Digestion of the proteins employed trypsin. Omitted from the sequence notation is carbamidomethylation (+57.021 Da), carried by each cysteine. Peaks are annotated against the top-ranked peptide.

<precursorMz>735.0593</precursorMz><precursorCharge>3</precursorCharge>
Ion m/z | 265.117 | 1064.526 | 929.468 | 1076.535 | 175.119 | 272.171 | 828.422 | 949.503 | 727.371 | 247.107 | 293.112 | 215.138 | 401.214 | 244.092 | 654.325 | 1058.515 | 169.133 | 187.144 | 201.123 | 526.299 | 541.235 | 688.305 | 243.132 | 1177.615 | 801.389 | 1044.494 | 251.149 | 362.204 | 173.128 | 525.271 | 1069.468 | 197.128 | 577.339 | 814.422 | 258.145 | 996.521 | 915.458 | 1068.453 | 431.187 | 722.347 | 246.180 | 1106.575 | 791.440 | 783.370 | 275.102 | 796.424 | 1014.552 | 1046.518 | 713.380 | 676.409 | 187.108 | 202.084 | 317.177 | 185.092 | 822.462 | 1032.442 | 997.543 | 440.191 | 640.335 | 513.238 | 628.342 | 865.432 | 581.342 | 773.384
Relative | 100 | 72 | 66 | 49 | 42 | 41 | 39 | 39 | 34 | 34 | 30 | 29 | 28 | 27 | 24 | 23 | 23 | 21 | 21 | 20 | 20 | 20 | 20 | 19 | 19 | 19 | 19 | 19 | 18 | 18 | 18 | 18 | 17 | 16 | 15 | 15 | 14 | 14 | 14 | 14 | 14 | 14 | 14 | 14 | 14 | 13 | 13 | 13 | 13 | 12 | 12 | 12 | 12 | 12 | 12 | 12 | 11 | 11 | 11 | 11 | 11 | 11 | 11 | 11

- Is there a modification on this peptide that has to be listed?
  No modification to report.

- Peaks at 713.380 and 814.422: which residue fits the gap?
  Measured gap 101.042 versus residue mass 101.048: a match to threonine (T).

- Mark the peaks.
    215.138 a2+
  243.132 b2+
  258.145 y2-H2O+
  362.204 int(LFT)
  440.191 int(TSNH)
  526.299 y4+
  640.335 y5+
  713.380 b6+
  727.371 y6+
  796.424 b7-H2O+
  814.422 b7+
  828.422 y7+
  929.468 y8+
  996.521 b9-H2O+
  1014.552 b9+
  1058.515 y9-H2O+
  1076.535 y9+

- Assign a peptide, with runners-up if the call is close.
  IEDKLNTLSLFTTSNHIEK
Certainty: high

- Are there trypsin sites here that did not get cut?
  After K4; 1 in total.

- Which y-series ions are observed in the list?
  y4, y5, y6, y7, y8 and y9.

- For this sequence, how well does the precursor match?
  +1.3 ppm, based on a calculated m/z of 735.0583.

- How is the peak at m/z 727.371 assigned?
  m/z 727.371 = y6+; the last 6 residues (SNHIEK), charge 1+.